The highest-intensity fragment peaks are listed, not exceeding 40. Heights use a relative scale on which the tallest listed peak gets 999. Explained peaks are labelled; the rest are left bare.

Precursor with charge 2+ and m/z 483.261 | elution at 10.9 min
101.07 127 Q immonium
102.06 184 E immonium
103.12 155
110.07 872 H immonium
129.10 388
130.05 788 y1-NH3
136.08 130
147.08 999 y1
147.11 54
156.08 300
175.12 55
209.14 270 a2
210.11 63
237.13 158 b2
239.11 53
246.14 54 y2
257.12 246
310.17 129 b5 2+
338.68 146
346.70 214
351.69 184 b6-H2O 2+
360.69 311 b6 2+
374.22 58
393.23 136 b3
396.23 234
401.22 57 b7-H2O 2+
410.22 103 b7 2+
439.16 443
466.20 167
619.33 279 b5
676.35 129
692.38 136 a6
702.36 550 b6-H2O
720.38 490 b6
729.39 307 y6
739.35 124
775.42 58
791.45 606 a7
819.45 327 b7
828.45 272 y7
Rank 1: HVRPETVQ (secure, 99%)
PTMs: none; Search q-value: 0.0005; Precursor neutral mass: 964.507 Da

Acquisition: Digestion was done with trypsin. The instrument was Q Exactive.